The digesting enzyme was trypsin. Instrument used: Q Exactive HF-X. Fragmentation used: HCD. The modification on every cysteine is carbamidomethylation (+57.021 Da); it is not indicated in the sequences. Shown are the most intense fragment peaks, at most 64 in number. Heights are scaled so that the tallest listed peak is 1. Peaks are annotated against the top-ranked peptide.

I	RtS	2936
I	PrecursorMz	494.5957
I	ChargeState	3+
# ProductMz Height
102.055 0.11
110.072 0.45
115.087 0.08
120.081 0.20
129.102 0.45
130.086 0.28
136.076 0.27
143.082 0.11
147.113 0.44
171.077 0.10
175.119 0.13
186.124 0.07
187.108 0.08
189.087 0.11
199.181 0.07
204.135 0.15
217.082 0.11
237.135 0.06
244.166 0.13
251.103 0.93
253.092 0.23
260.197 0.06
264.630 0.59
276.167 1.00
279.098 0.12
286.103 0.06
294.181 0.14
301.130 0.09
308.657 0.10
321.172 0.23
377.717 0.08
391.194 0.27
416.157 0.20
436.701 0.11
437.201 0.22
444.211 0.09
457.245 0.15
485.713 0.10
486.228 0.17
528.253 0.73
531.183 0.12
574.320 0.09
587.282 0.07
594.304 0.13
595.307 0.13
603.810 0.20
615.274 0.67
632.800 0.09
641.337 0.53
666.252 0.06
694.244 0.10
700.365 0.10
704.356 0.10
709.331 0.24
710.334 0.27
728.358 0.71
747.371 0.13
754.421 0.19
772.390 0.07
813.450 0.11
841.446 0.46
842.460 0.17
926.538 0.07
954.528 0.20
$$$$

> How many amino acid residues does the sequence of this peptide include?
Residues: 12.

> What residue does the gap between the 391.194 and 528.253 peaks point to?
The distance between the peaks is 137.059, which fits the residue mass of histidine (H), 137.059.

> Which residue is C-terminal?
R, that is, arginine.

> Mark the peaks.
175.119: y1
276.167: y2
391.194: y3
528.253: y4
264.630: y4++
641.337: y5
321.172: y5++
754.421: y6
377.717: y6++
486.228: b4
615.274: b5
728.358: b6
841.446: b7
954.528: b8
603.810: b10++
587.282: a5
700.365: a6
813.450: a7
189.087: DT-CO internal
217.082: DT internal
253.092: HD internal
102.055: imm(E)
110.072: imm(H)

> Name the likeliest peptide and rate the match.
RAEEELLLHDTR [99%]

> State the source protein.
Protein phosphatase 1 regulatory subunit 12C (Ppp1r12c, Q3UMT1), residues 203 to 214.

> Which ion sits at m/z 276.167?
m/z: 276.167 | Ion: y2 | Description: the last 2 residues (TR), charge 1+